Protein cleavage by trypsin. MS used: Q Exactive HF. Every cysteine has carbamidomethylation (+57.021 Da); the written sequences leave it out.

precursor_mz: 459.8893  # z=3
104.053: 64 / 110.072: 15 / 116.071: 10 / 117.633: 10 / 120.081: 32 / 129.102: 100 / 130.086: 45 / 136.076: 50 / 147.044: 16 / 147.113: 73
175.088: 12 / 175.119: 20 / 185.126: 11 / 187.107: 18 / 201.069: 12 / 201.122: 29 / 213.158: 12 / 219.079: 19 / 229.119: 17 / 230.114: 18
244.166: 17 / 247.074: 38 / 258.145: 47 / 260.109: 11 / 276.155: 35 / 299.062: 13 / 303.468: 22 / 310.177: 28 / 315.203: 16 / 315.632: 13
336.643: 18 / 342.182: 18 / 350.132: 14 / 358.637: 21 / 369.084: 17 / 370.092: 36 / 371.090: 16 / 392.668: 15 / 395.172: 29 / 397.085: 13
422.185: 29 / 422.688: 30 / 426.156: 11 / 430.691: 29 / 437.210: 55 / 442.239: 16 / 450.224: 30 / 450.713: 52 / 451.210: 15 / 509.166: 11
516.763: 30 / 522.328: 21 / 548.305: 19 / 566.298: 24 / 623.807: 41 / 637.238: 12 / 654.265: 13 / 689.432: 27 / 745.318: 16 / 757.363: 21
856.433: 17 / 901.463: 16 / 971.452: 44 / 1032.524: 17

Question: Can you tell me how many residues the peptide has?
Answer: 12 amino acid residues.

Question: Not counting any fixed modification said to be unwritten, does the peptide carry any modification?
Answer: No modification to report.

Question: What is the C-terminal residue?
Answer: K, lysine.

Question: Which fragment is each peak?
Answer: 147.113 y1, 276.155 y2, 901.463 y8, 1032.524 y9, 516.763 y9(2+), 566.298 y10(2+), 623.807 y11(2+), 247.074 b2, 129.102 y1-18, 130.086 y1-17, 258.145 y2-18, 442.239 y8-18(2+), 219.079 a2, 104.053 Imm-M

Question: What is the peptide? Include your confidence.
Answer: MDVMSRPLGDEK (high)

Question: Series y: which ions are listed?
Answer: y1, y2, y8, y9, y10 and y11.

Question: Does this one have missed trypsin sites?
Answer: Count: 0.

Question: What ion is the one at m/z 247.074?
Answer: At m/z 247.074: b2, corresponding to the first 2 residues (MD), charge 1+.